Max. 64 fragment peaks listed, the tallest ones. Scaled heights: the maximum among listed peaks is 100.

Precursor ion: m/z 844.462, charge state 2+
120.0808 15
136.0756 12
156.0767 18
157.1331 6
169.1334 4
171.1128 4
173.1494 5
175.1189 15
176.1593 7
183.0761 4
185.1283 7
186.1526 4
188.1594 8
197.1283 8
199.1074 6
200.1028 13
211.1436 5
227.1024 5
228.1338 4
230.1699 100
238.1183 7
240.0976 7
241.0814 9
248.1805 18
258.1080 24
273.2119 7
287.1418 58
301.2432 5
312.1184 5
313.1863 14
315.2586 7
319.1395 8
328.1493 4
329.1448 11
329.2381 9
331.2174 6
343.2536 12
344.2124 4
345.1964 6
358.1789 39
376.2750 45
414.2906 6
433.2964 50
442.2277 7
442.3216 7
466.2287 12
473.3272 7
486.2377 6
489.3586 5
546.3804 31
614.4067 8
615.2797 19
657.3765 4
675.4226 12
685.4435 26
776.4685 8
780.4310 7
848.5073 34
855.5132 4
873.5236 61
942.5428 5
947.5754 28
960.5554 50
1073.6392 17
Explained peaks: 230.1699 -> whole tag, 873.5236 -> y_6, 287.1418 -> b_2, 960.5554 -> y_7, 433.2964 -> y_2, 376.2750 -> y_1, 358.1789 -> b_3, 546.3804 -> y_3, 258.1080 -> int. QE, 615.2797 -> b_5, 1073.6392 -> y_8, 313.1863 -> int. LAQ, 200.1028 -> int. AQ, 675.4226 -> y_4, 329.1448 -> int. AQE, 776.4685 -> y_5, 240.0976 -> int. QE-H2O, 185.1283 -> int. LA, 442.2277 -> int. LAQE, 486.2377 -> b_4, 199.1074 -> int. PT, 157.1331 -> int. LA-CO, 942.5428 -> y_7-H2O, 855.5132 -> y_6-H2O, 328.1493 -> int. PTE, 171.1128 -> int. IG
Likeliest peptide: (+42.01)-MLAQEISPTEIGK(+229.16) (firm)
Modified residues: acetylation on the N-terminus and a TMT 6/10/11-plex tag on K13
Elemental formula: C71[13C]4H127N16[15N]O24S
Calculated monoisotopic mass: 1686.9065 Da
Backbone bonds with an ion: 11 of 12
Protein's organism: Drosophila melanogaster
Stretches of unproven order: M1-L2

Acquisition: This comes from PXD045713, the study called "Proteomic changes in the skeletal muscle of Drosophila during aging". The sample under study is from Drosophila melanogaster. Conditions of this sample: run type: fraction series; strain: w1118; material: thorax (skeletal muscle), male; mixed conditions: age 1 week and 8 weeks; fraction: 10. Digestion of the proteins employed trypsin. Which instrument and fragmentation? Orbitrap Fusion and HCD.